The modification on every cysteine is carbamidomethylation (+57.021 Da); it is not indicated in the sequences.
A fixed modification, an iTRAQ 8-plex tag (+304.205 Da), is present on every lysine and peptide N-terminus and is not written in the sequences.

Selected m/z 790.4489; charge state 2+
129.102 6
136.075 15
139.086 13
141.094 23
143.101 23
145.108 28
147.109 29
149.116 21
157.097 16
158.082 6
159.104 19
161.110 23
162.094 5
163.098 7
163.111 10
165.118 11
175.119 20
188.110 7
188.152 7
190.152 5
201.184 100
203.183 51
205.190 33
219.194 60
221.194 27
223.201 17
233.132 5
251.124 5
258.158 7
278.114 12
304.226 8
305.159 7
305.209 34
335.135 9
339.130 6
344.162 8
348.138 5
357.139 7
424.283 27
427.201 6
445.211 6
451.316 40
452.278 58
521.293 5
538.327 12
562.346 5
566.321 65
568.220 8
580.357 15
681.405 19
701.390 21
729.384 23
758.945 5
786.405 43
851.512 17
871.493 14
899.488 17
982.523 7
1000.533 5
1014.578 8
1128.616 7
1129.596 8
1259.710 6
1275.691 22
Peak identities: 451.316: y1 | 580.357: y2 | 681.405: y3 | 851.512: y5 | 1014.578: y6 | 1128.616: y7 | 452.278: b1 | 566.321: b2 | 729.384: b3 | 786.405: b4 | 899.488: b5 | 1000.533: b6 | 562.346: y2-H2O | 982.523: b6-H2O | 424.283: a1 | 538.327: a2 | 701.390: a3 | 871.493: a5 | 335.135: internal-NYG | 136.075: immonium Y | 305.209: tag ion
Best candidate: FNYGLTEK
Certainty: very strong
PTMs: only the fixed ones
Monoisotopic mass: 1578.8867 Da
Explained intensity: 40%
Source protein: Small ribosomal subunit protein uS4c (rps4, A0T0H2)
Position in protein: 59-66
Protein's organism: Phaeodactylum tricornutum
Measured neutral mass: 1578.883 Da

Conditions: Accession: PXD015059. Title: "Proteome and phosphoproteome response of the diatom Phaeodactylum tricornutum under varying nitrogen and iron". The sample originates from Phaeodactylum tricornutum. Recorded for this sample: material: cells. Cleavage enzyme: trypsin. Acquired on LTQ Orbitrap Velos.